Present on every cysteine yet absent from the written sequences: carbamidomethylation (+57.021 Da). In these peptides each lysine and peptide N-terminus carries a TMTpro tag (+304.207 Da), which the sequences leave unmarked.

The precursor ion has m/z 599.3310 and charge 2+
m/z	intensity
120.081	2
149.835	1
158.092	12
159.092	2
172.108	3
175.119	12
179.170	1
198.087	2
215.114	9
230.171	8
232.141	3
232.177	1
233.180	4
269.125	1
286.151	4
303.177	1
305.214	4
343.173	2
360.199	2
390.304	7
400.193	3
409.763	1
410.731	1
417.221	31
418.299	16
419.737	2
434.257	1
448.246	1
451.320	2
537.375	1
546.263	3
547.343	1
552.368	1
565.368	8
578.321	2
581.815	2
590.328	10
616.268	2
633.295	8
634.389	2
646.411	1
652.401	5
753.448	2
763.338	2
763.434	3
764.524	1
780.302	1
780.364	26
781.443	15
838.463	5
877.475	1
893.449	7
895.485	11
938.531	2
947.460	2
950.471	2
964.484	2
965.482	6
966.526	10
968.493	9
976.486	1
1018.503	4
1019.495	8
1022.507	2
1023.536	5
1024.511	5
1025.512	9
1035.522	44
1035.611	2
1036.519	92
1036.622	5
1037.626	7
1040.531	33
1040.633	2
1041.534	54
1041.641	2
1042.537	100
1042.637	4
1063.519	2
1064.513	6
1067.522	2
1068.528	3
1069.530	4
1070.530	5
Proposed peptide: LFSEGGAGR
Reliability: very strong
Runners-up: n/a
Chemical formula: C46[13C]7H85N13[15N]2O16
Error: +0.0 ppm
Precursor neutral mass: 1196.647 Da
Cleavage: one end was not made by the enzyme
Fragment matches: y1 (175.119) | y2 (232.141) | y3 (303.177) | y4 (360.199) | y5 (417.221) | y6 (546.263) | y7 (633.295) | y8 (780.364) | b1 (418.299) | b2 (565.368) | b3 (652.401) | b4 (781.443) | b5 (838.463) | b6 (895.485) | b7 (966.526) | b8 (1023.536) | y1-NH3 (158.092) | y2-NH3 (215.114) | y3-NH3 (286.151) | y4-NH3 (343.173) | y5-NH3 (400.193) | y7-NH3 (616.268) | y8-NH3 (763.338) | b3-H2O (634.389) | b4-H2O (763.434) | b6-H2O (877.475) | a1 (390.304) | a2 (537.375) | a4 (753.448) | a7 (938.531) | p-H2O++ (590.328) | imm F (120.081) | tag ion (305.214)

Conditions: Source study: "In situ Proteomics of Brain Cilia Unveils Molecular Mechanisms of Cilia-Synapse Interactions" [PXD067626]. Taxonomy: Mus musculus. Recorded for this sample: extract: streptavidin-enriched biotinylated proteins; fraction: fraction 6. Proteins were proteolysed with trypsin. Dissociation method: HCD.